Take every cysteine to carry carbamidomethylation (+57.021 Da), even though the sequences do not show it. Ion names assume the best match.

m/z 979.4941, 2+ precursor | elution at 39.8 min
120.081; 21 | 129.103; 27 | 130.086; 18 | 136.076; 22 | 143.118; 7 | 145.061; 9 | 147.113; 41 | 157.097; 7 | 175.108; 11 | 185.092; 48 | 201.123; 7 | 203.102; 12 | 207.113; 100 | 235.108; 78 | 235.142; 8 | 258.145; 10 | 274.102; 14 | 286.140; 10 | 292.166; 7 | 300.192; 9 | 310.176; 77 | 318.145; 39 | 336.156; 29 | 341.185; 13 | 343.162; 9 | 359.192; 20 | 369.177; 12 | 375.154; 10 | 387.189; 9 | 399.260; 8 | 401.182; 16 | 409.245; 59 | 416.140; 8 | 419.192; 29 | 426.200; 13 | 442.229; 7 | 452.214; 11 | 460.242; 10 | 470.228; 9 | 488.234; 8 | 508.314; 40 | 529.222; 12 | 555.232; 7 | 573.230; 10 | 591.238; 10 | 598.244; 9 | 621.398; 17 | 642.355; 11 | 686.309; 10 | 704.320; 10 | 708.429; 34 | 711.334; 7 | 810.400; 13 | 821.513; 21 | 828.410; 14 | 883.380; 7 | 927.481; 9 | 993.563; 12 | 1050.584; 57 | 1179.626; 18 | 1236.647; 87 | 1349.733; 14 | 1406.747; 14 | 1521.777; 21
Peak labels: y1 = 147.11 | y2 = 310.18 | y3 = 409.25 | y4 = 508.31 | y5 = 621.40 | y6 = 708.43 | y7 = 821.51 | y9 = 993.56 | y10 = 1050.58 | y11 = 1179.63 | y12 = 1236.65 | y13 = 1349.73 | y14 = 1406.75 | y15 = 1521.78 | b2 = 235.11 | b3 = 336.16 | y1-H2O = 129.10 | y1-NH3 = 130.09 | y2-H2O = 292.17 | b3-H2O = 318.15 | b4-H2O = 419.19 | b6-H2O = 591.24 | b7-H2O = 704.32 | a2 = 207.11 | internal TT-CO = 175.11 | internal TT-H2O = 185.09 | internal IS = 201.12 | internal TT = 203.10 | internal TN(+0.98)G = 274.10 | internal N(+0.98)GI = 286.14 | internal SLV = 300.19 | internal N(+0.98)GIG = 343.16 | internal TTN(+0.98)G = 375.15 | internal TN(+0.98)GI = 387.19 | internal SLVV = 399.26 | imm F = 120.08 | imm Y = 136.08
Peptide call: SFTTN(+0.98)GIGEGGDISLVVYK
ID confidence: very strong
Modified residues: deamidation on N5; Chemical formula: C87H136N20O31; Bonds covered: 16 of 18; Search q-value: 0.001; Order taken from the database: S1-F2, G11-D12

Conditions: Sample: Methylomonas sp. Conditions of this sample: strain: DH-1; material: cells; medium: nitrate mineral salts medium with 20% methane. Digestion was done with trypsin. Recorded with HCD fragmentation (instrument: Q Exactive Plus).